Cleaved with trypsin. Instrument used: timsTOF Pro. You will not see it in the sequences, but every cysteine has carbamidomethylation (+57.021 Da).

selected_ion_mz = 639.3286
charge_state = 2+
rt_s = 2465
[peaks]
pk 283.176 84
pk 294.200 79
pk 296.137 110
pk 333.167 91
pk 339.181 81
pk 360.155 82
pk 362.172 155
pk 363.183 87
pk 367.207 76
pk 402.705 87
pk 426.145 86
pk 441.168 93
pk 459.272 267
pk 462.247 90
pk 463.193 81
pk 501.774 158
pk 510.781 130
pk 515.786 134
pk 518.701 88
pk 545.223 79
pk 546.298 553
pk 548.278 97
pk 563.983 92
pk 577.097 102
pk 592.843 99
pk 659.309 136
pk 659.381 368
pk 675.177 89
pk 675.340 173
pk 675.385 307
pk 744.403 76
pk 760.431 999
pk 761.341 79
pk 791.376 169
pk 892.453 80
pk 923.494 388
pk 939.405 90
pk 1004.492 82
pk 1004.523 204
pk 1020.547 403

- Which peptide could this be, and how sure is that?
  ADAPYTLSVANR
Probability: 99%
Competing matches: none found

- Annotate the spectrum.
  y7+: 760.431
y5+: 546.298
y9+: 1020.547
y8+: 923.494
y6+: 659.381
y4+: 459.272
y9-H2O++: 501.774
PYT internal: 362.172
y9++: 510.781
y8++: 462.247

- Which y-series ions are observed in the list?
  y4, y5, y6, y7, y8 and y9.

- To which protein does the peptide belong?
  Leukocyte elastase inhibitor (LOC116055746, A0A8C9Y5F1, Sander lucioperca), residues 84 to 95.